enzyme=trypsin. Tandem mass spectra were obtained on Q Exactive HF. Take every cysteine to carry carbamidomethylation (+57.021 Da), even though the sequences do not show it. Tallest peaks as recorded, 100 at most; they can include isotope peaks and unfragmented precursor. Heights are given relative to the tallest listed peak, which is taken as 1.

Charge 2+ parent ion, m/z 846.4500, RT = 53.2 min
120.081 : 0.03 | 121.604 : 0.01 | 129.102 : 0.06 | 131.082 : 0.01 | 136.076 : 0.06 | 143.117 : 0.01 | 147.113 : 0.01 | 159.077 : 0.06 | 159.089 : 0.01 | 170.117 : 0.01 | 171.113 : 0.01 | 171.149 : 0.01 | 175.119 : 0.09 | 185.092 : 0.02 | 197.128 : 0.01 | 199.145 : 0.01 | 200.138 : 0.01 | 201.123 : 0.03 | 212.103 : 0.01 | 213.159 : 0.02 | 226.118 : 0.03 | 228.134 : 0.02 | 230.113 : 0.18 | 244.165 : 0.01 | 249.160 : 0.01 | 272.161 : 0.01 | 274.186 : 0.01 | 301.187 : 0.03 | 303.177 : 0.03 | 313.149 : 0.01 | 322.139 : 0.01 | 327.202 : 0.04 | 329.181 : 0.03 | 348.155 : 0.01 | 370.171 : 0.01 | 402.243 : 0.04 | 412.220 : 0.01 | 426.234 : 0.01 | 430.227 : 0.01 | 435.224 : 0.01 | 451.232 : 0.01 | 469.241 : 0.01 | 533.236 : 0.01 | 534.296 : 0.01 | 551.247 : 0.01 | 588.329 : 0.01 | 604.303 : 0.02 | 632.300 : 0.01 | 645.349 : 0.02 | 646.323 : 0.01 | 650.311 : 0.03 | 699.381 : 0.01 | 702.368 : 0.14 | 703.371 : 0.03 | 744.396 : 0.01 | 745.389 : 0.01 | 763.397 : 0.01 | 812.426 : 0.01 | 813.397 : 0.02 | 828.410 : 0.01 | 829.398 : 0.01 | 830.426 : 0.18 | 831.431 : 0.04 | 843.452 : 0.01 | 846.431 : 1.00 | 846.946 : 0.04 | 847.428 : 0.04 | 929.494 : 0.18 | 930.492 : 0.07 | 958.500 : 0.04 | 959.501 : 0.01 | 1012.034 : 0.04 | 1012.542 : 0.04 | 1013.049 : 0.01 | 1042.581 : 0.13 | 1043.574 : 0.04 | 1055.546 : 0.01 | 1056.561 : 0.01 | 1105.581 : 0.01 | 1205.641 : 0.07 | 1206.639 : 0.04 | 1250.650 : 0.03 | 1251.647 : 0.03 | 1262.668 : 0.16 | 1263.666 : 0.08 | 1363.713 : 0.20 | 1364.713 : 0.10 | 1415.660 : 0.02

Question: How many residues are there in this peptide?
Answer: It contains 16 residues.

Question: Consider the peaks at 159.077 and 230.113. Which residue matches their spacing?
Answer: The interval measures 71.036 and matches alanine (A), residue mass 71.037.

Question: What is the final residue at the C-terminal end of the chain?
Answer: Arginine, symbol R.

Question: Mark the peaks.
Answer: 175.12 = y1; 274.19 = y2; 402.24 = y3; 588.33 = y4; 645.35 = y5; 702.37 = y6; 830.43 = y7; 929.49 = y8; 1042.58 = y9; 1205.64 = y10; 1262.67 = y11; 1363.71 = y12; 159.08 = b2; 230.11 = b3; 329.18 = b4; 430.23 = b5; 650.31 = b7; 763.40 = b8; 813.40 = y7-17; 212.10 = b3-18; 412.22 = b5-18; 469.24 = b6-18; 632.30 = b7-18; 745.39 = b8-18; 131.08 = a2; 301.19 = a4; 143.12 = internal AV-28; 171.11 = internal AV; 200.14 = internal VQ-28; 201.12 = internal VT; 213.16 = internal LV; 228.13 = internal VQ; 272.16 = internal AVT; 322.14 = internal TGY; 435.22 = internal TGYL; 136.08 = Imm-Y; 159.09 = Imm-W; 703.37 = y6 M+1; 831.43 = y7 M+1; 930.49 = y8 M+1; 1206.64 = y10 M+1; 1263.67 = y11 M+1; 1364.71 = y12 M+1

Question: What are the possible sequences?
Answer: SAAVTGYLVQGGWQVR
Confidence: 0.99

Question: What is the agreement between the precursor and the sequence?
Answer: The expected m/z is 846.4468, making the error +3.7 ppm.

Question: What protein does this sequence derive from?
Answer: Metallo-beta-lactamase rhodanese-like domain protein (FRAAL6737, Q0RB28), residues 74 to 89.

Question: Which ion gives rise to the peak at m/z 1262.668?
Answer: m/z 1262.668, ion y11, the last 11 residues (GYLVQGGWQVR), charge 1+.